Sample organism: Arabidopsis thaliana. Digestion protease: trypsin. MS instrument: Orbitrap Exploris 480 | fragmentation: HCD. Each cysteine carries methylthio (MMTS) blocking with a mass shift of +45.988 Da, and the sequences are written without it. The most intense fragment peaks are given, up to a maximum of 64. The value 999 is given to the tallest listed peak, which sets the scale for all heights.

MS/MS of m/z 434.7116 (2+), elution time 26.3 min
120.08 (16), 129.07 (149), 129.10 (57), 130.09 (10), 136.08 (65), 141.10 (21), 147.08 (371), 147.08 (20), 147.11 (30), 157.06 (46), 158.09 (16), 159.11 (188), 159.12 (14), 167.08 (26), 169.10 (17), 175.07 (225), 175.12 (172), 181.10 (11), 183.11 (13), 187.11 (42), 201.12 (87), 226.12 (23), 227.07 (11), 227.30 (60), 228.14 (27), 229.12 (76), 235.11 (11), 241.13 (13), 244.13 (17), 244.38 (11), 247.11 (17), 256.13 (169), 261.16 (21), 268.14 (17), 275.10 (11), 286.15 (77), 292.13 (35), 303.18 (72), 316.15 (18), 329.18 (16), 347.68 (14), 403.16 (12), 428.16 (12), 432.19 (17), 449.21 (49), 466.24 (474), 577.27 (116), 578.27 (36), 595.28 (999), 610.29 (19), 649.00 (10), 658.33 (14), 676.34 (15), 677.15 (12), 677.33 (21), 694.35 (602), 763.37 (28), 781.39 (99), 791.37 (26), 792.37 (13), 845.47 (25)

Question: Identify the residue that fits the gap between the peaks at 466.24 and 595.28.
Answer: The match is glutamate (E): gap 129.04, residue mass 129.04.

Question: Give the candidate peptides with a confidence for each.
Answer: SSVEYQR
Reliability: high

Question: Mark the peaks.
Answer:
136.08,Imm-Y
147.08,a2
157.06,b2-18
158.09,y1-17
159.11,internal SV-28
169.10,internal SV-18
175.07,b2
175.12,y1
187.11,internal SV
201.12,internal VE-28
229.12,internal VE
256.13,b3-18
286.15,y2-17
292.13,internal YQ
303.18,y2
316.15,internal SVE
347.68,y5^2
449.21,y3-17
466.24,y3
577.27,y4-18
595.28,y4
676.34,y5-18
677.33,y5-17
694.35,y5
763.37,y6-18
781.39,y6